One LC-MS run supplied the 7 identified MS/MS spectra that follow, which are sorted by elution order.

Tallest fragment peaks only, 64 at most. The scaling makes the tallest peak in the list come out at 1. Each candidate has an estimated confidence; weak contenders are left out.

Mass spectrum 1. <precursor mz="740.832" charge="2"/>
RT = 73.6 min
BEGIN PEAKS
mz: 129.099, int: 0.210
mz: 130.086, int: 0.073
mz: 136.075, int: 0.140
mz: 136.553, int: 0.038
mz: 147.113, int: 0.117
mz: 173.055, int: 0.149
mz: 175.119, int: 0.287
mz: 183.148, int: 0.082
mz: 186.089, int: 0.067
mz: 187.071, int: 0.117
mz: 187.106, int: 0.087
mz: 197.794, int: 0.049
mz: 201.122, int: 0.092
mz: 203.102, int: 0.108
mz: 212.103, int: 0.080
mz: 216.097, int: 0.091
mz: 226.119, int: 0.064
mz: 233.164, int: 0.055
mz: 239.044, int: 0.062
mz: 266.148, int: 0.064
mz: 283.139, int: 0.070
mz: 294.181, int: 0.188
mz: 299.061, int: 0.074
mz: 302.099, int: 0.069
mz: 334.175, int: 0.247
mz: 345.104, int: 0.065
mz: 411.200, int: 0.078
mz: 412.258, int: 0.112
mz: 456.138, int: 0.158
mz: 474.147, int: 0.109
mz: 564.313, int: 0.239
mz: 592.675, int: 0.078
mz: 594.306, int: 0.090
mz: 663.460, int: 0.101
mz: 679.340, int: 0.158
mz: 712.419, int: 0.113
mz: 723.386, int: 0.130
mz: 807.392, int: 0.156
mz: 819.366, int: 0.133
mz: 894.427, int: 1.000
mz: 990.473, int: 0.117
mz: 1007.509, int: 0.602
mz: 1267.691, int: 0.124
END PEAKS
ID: DGDGEISQDEFLR
Estimated confidence: confident, 99%
Fragment matches: y1 +R 175.119, y4 +EFL 564.313, y5 +D 679.340, y6 +Q 807.392, y7 +S 894.427, y8 +I 1007.509, b2 +DG 173.055, b4 +DG 345.104, b5 +E 474.147, y8-NH3 990.473, b5-H2O 456.138, int(GE) 187.071, int(IS) 201.122, int(SQ) 216.097, int(DGE) 302.099

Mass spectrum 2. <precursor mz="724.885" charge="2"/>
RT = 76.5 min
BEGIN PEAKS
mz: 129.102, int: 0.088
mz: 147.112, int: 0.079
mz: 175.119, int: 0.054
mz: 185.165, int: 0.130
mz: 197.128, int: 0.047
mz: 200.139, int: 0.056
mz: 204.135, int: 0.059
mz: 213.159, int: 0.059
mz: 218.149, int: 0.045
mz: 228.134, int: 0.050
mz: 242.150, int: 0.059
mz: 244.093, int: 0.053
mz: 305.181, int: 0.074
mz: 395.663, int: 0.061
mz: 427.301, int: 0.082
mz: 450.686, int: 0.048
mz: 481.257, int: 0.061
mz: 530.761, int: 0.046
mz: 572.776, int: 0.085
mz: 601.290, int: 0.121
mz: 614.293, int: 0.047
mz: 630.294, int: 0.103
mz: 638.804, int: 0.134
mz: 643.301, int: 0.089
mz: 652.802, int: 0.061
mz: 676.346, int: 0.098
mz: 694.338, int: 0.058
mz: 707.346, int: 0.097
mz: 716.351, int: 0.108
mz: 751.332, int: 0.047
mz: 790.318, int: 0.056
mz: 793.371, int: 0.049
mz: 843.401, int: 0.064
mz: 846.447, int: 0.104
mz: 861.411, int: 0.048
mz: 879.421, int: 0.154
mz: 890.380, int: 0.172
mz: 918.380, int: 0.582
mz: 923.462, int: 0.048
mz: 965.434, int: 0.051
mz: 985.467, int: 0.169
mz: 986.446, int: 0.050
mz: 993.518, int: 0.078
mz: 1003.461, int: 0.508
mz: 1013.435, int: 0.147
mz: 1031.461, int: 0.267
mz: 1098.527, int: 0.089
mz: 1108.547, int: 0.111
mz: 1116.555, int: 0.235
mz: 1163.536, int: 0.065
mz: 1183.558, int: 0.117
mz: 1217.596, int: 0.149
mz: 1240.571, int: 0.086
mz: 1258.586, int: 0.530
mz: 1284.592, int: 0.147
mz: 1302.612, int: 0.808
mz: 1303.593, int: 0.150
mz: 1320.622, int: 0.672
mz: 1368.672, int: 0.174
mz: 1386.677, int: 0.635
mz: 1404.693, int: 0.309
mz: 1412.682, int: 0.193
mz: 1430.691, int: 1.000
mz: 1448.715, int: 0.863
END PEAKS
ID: LVQDFGLETEVAK
Estimated confidence: probable, 90%
Fragment matches: y1 +K 147.112, y2 +A 218.149, y6 676.346, y8 +GL 846.447, y9 +F 993.518, y10 +D 1108.547, b2 +LV 213.159, y1-H2O 129.102, y2-H2O 200.139, b6-NH3 643.301, a2 185.165

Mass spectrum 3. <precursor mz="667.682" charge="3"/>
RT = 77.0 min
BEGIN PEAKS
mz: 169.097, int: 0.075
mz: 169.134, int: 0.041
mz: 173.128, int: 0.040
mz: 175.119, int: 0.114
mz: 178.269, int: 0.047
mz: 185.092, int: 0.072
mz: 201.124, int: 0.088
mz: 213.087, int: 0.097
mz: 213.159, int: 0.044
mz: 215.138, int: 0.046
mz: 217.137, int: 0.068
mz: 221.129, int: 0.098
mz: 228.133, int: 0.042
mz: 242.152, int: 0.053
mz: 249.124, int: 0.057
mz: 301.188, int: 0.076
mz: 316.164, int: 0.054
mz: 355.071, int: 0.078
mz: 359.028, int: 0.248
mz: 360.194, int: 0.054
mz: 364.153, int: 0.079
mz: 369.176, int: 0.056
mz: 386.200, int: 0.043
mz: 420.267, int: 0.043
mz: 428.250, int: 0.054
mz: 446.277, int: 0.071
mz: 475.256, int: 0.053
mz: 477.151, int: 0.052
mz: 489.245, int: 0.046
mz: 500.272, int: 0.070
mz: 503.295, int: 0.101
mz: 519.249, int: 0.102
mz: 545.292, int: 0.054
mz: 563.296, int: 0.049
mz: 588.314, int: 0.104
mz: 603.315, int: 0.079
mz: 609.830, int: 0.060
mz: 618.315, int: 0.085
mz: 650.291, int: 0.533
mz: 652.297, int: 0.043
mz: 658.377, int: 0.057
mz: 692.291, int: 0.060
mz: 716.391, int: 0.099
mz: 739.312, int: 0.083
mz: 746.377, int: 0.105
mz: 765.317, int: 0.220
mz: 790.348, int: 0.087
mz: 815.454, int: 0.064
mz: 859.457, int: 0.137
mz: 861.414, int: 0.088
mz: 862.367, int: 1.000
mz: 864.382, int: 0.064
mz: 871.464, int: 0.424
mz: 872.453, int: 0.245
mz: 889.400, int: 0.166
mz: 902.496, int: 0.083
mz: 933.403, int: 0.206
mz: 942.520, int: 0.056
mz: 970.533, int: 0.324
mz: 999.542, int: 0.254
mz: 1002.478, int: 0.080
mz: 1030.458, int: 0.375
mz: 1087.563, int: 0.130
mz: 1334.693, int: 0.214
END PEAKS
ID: DDNGKPYVLPSVLQAEQK
Estimated confidence: probable, 90%
Fragment matches: y4 475.256, y5 +Q 603.315, y6 +L 716.391, y7 +V 815.454, y8 +S 902.496, y9 +P 999.542, y9++ 500.272, b7 790.348, b8 +V 889.400, b9 +L 1002.478, y3-H2O 386.200

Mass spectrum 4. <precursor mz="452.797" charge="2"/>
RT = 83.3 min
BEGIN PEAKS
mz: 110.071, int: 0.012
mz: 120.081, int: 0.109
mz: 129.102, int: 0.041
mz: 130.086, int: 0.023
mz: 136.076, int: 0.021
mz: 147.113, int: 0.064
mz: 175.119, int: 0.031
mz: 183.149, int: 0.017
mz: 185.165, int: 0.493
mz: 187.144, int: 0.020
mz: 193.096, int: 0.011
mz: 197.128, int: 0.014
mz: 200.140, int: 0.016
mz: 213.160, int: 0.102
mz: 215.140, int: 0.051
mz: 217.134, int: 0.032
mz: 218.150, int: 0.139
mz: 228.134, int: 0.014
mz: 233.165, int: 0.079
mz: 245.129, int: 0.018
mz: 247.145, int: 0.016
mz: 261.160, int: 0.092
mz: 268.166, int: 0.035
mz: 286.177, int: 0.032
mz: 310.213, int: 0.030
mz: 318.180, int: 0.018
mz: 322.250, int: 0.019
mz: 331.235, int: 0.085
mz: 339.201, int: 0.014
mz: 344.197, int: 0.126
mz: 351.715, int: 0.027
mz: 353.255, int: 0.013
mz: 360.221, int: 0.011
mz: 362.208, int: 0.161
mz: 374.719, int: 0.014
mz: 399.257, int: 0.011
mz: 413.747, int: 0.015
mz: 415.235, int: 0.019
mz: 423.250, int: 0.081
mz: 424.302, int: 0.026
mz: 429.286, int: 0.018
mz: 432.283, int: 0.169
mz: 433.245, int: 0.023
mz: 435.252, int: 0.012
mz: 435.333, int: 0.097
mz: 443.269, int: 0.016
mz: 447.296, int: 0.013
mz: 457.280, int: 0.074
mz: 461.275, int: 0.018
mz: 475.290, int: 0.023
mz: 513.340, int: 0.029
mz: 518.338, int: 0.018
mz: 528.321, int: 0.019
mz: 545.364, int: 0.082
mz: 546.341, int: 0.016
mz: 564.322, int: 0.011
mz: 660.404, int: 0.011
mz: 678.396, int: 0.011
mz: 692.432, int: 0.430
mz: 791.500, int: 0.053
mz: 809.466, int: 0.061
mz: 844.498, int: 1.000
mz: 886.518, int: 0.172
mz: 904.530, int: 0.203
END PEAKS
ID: LVFITLAK
Estimated confidence: confident, 99%
Fragment matches: y1 +K 147.113, y2 +A 218.150, y3 +L 331.235, y4 +T 432.283, y5 +I 545.364, y6 +F 692.432, y7 +V 791.500, b2 +LV 213.160, y1-H2O 129.102, y1-NH3 130.086, y2-H2O 200.140, a2 185.165, int(TLA-H2O) 268.166, int(TLA) 286.177, int(FIT-H2O) 344.197, int(FIT) 362.208, int(ITLA) 399.257, int(VFIT) 461.275, int(FITL) 475.290, imm F 120.081

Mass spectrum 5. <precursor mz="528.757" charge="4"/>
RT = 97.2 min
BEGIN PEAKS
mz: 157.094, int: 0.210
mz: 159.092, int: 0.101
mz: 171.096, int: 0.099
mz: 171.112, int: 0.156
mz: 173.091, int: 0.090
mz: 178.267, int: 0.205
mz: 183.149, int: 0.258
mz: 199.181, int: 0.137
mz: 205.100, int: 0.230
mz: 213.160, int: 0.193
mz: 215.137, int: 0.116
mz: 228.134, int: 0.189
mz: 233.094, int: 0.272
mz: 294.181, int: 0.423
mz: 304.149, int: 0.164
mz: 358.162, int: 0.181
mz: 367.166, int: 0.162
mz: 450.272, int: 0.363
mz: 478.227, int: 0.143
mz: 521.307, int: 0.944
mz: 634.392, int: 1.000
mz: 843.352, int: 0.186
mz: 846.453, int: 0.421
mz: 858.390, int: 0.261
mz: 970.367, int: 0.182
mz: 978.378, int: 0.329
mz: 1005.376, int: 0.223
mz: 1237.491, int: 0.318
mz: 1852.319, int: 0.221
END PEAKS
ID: TMMYQHADMAGAAVIAGVFK
Estimated confidence: probable, 90%
Fragment matches: y2 +FK 294.181, y4 +GV 450.272, y5 +A 521.307, y6 +I 634.392, b2 +TM 233.094, b8 978.378, b11 +MAG 1237.491, a2 205.100, int(AV) 171.112, int(VI) 213.160, int(AGV) 228.134

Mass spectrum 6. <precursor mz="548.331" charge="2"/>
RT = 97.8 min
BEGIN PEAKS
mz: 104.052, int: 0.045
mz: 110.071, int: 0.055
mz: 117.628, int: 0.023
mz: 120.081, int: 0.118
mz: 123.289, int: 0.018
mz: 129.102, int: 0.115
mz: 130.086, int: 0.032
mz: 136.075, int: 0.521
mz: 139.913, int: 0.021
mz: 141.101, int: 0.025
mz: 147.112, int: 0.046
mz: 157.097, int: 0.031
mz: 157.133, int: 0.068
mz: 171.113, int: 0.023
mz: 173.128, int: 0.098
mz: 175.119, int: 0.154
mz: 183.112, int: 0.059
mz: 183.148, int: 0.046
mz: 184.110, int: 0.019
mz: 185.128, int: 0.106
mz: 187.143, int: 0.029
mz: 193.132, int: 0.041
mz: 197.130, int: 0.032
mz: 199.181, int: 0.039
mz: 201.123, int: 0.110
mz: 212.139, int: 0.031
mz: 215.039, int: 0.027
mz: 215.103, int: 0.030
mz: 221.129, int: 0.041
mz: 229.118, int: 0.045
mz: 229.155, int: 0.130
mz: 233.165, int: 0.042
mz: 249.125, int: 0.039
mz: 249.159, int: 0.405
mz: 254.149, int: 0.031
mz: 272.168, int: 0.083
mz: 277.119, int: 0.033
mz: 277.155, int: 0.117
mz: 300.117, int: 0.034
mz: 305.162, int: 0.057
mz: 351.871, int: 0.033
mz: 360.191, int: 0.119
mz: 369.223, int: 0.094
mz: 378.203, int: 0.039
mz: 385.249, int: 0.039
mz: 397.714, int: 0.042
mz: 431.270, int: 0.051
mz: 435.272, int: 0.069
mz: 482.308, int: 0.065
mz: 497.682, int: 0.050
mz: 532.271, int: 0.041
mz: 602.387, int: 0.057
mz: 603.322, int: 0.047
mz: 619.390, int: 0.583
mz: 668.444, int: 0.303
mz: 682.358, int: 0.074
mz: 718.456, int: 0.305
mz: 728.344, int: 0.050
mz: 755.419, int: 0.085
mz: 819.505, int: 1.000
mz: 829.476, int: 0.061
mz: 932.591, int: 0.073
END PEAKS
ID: YLTVAIIFR
Estimated confidence: confident, 99%
Fragment matches: y1 +R 175.119, y3 +IF 435.272, y5 +AI 619.390, y6 +V 718.456, y7 +T 819.505, y8 +L 932.591, b2 +YL 277.155, b3 +T 378.203, y2-NH3 305.162, b3-H2O 360.191, a2 249.159, int(AI-CO) 157.133, int(VA) 171.113, int(TV-CO) 173.128, int(TV-H2O) 183.112, int(AI) 185.128, int(TV) 201.123, imm F 120.081, imm Y 136.075

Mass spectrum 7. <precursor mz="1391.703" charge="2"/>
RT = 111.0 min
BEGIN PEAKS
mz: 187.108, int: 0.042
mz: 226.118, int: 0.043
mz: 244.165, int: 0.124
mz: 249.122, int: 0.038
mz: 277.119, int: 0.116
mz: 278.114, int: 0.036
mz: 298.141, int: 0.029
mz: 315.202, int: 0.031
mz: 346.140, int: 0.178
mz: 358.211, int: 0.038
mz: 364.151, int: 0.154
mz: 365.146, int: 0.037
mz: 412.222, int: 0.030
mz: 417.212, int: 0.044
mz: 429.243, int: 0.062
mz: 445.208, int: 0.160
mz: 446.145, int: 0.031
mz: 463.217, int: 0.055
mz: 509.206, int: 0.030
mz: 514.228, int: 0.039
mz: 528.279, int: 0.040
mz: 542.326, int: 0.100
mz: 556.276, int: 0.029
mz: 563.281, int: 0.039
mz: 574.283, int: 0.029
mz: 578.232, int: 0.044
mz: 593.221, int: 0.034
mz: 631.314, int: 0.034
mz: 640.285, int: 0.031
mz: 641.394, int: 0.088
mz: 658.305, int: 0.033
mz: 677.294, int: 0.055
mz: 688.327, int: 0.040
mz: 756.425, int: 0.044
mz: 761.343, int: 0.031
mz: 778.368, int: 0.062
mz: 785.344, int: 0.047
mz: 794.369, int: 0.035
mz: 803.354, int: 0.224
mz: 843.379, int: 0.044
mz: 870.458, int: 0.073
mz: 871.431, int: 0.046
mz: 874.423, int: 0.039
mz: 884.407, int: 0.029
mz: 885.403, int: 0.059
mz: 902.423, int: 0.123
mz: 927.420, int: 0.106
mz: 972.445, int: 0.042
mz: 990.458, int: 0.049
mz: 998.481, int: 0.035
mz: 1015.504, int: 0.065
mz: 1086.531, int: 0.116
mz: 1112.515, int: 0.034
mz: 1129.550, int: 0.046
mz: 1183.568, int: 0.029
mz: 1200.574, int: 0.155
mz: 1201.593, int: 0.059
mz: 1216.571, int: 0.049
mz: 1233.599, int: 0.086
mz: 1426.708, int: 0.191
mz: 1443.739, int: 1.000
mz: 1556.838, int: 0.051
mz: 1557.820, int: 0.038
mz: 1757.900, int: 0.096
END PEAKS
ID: FESVVSYNVSNIPLFSENDVLNAPK
Estimated confidence: confident, 99%
Fragment matches: y2 +PK 244.165, y3 +A 315.202, y4 +N 429.243, y5 +L 542.326, y6 +V 641.394, y7 +D 756.425, y8 +N 870.458, y10 +SE 1086.531, y11 +F 1233.599, y13 +PL 1443.739, y14 +I 1556.838, y16 +SN 1757.900, b2 +FE 277.119, b3 +S 364.151, b4 +V 463.217, b10 1112.515, y4-NH3 412.222, y11-NH3 1216.571, y13-NH3 1426.708, y22-NH3++ 1201.593, b3-H2O 346.140, b4-H2O 445.208, b6-H2O 631.314, b7-H2O 794.369, a2 249.122, int(SV) 187.108, int(YN) 278.114, int(PLF) 358.211, int(SYN) 365.146, int(PLFSE) 574.283, int(PLFSEN) 688.327

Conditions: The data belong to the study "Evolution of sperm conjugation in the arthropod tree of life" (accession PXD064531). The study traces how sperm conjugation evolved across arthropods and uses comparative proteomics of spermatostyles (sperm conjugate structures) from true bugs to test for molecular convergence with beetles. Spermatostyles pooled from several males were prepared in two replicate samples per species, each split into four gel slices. The sample: organism: Cuerna striata; material: spermatostyles (pooled from several males); extract: SDS-PAGE gel slice, in-gel tryptic digest; fraction: gel slice 3. The peptides come from proteins digested with trypsin. The instrument in this experiment was Orbitrap Fusion Lumos.